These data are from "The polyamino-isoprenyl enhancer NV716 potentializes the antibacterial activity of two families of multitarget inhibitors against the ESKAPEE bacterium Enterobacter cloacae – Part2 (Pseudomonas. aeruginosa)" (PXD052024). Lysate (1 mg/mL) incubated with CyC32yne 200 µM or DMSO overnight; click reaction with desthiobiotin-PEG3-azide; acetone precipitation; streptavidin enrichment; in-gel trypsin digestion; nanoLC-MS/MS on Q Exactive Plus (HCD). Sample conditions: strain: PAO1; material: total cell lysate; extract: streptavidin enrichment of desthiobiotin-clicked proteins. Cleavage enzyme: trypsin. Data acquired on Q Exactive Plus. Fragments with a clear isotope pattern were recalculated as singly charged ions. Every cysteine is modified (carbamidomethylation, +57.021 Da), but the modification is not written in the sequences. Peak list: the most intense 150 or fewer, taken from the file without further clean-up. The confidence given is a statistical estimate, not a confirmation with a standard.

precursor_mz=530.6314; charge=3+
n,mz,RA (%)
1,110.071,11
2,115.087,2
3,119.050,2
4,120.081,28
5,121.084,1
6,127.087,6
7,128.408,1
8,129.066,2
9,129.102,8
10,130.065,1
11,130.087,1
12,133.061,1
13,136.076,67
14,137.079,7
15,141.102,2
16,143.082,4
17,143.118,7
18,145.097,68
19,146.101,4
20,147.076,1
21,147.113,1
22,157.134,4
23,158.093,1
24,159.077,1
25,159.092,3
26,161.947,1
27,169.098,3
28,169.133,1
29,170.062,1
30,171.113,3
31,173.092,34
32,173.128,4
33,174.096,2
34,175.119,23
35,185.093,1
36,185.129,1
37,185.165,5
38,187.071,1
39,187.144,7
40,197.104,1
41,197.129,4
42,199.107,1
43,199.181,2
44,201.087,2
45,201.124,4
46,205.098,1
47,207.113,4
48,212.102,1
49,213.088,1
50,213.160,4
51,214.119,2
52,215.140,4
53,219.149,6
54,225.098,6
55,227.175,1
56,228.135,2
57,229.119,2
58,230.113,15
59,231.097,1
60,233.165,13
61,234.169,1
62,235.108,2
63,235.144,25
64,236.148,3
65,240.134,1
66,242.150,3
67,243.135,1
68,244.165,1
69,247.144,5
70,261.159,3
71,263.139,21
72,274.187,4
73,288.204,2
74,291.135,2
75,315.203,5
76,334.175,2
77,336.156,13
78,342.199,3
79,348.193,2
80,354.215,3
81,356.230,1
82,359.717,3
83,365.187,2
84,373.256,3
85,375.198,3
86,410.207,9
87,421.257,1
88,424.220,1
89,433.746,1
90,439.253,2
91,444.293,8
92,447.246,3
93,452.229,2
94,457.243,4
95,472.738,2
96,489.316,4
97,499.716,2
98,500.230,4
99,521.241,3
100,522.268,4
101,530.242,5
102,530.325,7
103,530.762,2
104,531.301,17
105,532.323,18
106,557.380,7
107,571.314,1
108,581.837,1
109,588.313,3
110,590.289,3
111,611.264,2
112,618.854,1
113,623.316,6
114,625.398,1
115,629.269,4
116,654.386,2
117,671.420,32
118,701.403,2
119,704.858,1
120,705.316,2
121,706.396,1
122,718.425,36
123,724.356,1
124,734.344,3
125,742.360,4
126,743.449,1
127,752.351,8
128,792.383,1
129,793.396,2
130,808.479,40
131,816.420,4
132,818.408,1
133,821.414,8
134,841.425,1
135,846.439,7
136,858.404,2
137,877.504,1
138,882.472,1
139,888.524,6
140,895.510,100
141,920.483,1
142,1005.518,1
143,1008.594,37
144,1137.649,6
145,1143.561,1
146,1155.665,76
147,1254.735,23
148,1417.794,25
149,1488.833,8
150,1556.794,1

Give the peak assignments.
175.12 y1, 274.19 y2, 373.26 y3, 444.29 y4, 557.38 y5, 671.42 y6, 808.48 y7, 895.51 y8, 1008.59 y9, 1155.67 y10, 1254.74 y11, 1417.79 y12, 1488.83 y13, 173.09 b2, 336.16 b3, 158.09 y1-NH3, 356.23 y3-NH3, 877.50 y8-H2O, 439.25 y8-H2O²⁺, 1137.65 y10-H2O, 145.10 a2, 143.12 internal AV-CO, 157.13 internal LA-CO, 171.11 internal AV, 173.13 internal IS-CO, 185.13 internal LA, 197.10 internal SH-CO, 201.12 internal IS, 207.11 internal AY-CO, 219.15 internal VF-CO, 225.10 internal SH, 228.14 internal NL, 233.17 internal FI-CO, 235.11 internal AY, 235.14 internal YV-CO, 247.14 internal VF, 261.16 internal FI, 263.14 internal YV, 334.18 internal AYV, 348.19 internal FIS, 410.21 internal YVF, 452.23 internal ISHN, 110.07 H immonium, 120.08 F immonium, 136.08 Y immonium, 121.08 F immonium iso1, 137.08 Y immonium iso1, 146.10 a2 iso1, 174.10 b2 iso1, 234.17 internal FI-CO iso1, 236.15 internal YV-CO iso1

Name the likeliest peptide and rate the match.
TAYVFISHNLAVVR
Reliability: secure, 99%

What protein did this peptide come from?
Di/tripeptide transport ATP-binding protein DppF (dppF, A0A0H2ZH52), residues 205 to 218.